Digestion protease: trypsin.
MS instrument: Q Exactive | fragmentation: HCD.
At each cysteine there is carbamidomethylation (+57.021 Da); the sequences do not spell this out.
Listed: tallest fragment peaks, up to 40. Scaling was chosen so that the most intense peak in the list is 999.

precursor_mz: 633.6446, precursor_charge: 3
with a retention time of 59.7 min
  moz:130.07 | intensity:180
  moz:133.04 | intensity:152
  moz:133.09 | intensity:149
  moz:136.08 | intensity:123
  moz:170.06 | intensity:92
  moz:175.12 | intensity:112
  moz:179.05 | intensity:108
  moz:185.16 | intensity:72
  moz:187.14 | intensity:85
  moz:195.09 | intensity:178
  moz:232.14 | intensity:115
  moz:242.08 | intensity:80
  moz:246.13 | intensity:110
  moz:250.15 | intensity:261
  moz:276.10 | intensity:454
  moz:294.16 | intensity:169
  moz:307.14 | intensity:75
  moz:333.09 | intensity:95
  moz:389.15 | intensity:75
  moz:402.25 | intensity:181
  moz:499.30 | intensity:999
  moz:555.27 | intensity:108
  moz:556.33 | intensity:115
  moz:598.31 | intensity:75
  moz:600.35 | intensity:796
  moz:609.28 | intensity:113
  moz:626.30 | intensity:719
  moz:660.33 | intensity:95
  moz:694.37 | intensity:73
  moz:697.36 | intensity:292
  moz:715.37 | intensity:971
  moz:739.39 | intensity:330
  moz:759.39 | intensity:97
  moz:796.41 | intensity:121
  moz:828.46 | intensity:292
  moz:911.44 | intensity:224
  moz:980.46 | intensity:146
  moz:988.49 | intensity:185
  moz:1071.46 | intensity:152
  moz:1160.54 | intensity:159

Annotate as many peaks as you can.
y1 +R	175.12
y2 +G	232.14
y4 +GL	402.25
y5 +P	499.30
y5^2+	250.15
y6 +T	600.35
y7 +D	715.37
y8 +L	828.46
y9 +C	988.49
y11 +GD	1160.54
b2 +GH	195.09
b3 +V	294.16
b5 +FN	555.27
b6 +A	626.30
b7 +L	739.39
b8 +G	796.41
b9 +D	911.44
b10 +C	1071.46
y7-H2O	697.36
b6-NH3	609.28
a6	598.31
int(GDC)	333.09
int(DCL)	389.15
immonium C(cam)	133.04

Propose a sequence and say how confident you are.
GHVFNALGDCLDTPGLGR
Conf.: almost certain